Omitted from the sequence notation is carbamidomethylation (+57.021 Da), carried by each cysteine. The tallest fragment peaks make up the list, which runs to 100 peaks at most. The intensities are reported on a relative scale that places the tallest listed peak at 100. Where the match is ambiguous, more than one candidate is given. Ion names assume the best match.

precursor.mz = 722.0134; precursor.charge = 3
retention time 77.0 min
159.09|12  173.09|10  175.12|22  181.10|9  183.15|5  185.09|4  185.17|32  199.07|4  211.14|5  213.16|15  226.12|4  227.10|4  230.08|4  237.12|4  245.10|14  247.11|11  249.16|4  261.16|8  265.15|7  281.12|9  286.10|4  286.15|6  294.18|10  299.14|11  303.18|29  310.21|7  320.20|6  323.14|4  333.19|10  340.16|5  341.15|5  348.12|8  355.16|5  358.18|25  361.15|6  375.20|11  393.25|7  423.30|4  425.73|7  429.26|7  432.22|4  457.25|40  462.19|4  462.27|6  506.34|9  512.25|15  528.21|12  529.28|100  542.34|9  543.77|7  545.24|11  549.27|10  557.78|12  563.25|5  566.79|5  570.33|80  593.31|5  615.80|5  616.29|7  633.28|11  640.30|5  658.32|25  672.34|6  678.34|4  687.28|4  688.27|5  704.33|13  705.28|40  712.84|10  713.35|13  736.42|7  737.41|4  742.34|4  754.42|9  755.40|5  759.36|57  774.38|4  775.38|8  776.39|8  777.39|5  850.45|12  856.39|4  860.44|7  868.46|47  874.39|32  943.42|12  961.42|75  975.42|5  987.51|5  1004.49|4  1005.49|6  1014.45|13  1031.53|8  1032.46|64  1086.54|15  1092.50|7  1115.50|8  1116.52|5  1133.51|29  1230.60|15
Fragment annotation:
175.12: y(1) +R
303.18: y(2) +Q
432.22: y(3) +E
529.28: y(4) +P
658.32: y(5) +E
759.36: y(6) +T
874.39: y(7) +D
961.42: y(8) +S
1032.46: y(9) +A
1133.51: y(10) +T
245.10: b(2) +M(+15.99)P
358.18: b(3) +I
457.25: b(4) +V
570.33: b(5) +I
754.42: b(7) +PS
868.46: b(8) +N
1031.53: b(9) +Y
286.15: y(2)-NH3
512.25: y(4)-NH3
640.30: y(5)-H2O
742.34: y(6)-NH3
856.39: y(7)-H2O
943.42: y(8)-H2O
1014.45: y(9)-H2O
1115.50: y(10)-H2O
181.10: b(2)-CH4SO
294.18: b(3)-CH4SO
393.25: b(4)-CH4SO
506.34: b(5)-CH4SO
850.45: b(8)-H2O
429.26: a(4)
542.34: a(5)
173.09: internal TA
183.15: internal PI-CO
185.09: internal PS
185.17: internal IV-CO
211.14: internal PI
213.16: internal IV
227.10: internal EP
281.12: internal PSN-H2O
299.14: internal PSN
310.21: internal PIV
355.16: internal PEQ
423.30: internal PIVI
Proposed peptides:
1) M(+15.99)PIVIPSNYTASDTEPEQR [99%]
Chemical formula: C92H146N24O34S | Calculated monoisotopic mass: 2163.0154 Da | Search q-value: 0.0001 | Observed mass: 2163.018 Da | Stretches of unproven order: M1-P2, P6-S7

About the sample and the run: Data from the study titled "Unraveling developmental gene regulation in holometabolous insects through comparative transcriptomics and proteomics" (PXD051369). The sample comes from Bombyx mori. Experimental condition: material: whole animal; time: egg, freshly laid (white); stage: egg. Digestion enzyme: trypsin. Which instrument and fragmentation? Orbitrap Exploris 480 and HCD.